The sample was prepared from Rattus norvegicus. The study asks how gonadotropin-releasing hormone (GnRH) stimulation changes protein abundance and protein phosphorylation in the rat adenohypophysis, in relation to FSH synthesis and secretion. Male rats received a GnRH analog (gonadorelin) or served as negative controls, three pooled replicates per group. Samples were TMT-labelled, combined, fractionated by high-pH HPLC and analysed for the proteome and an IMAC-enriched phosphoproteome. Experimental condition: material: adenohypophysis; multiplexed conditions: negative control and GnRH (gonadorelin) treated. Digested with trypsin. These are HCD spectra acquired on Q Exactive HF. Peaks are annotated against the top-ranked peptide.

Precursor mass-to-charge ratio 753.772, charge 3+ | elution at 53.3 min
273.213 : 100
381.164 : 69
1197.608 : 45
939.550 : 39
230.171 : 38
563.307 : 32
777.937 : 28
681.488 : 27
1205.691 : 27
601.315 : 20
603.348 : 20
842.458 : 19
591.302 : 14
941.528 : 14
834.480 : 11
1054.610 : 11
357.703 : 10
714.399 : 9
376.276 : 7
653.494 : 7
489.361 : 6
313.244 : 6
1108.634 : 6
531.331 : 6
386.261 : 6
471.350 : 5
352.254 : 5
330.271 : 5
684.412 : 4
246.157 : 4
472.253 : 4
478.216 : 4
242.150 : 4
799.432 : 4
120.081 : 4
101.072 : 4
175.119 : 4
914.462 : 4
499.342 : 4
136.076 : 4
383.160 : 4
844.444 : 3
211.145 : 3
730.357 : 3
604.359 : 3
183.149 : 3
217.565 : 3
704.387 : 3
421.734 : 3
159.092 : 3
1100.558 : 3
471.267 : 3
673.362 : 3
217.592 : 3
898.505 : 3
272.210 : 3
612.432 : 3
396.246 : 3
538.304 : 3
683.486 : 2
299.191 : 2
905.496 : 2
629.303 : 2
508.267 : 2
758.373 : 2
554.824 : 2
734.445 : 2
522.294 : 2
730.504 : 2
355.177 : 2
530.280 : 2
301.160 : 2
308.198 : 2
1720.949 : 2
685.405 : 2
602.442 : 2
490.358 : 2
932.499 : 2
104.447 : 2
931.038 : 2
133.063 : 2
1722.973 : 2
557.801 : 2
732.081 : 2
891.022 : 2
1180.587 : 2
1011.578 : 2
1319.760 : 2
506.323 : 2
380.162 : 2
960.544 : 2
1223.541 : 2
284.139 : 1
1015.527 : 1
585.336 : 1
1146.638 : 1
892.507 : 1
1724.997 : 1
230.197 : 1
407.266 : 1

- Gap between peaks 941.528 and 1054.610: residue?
  The spacing comes out at 113.082. That corresponds to leucine or isoleucine (L/I), residue mass 113.084.

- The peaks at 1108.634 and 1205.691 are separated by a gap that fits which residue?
  Taking the difference yields 97.057, in agreement with proline (P), residue mass 97.053.

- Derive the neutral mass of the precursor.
  Take the m/z, subtract 1.00728, multiply what remains by 3, and you get 2258.294 Da.

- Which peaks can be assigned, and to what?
  175.119 = y1 +R; 246.157 = y2 +A; 472.253 = y4 +PE; 585.336 = y5 +I; 799.432 = y7 +DV; 898.505 = y8 +V; 1011.578 = y9 +L; 1108.634 = y10 +P; 554.824 = y10++; 1205.691 = y11 +P; 603.348 = y11++; 530.280 = b4; 601.315 = b5 +A; 714.399 = b6 +L; 842.458 = b7 +Q; 941.528 = b8 +V; 1054.610 = b9 +L; 242.150 = GAL internal; 308.198 = LPP internal; 407.266 = VLPP internal; 522.294 = PPLVD internal; 101.072 = Imm-Q; 230.171 = cleaved tag

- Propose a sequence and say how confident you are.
  (+229.16)-GGEGALQVLPPLVDVIPEAR
How sure: 99%

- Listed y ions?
  y1, y2, y4, y5, y7, y8, y9, y10 and y11.

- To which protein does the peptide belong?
  Intraflagellar transport protein 56 (Ift56, Q5U2N8), residues 269 to 288.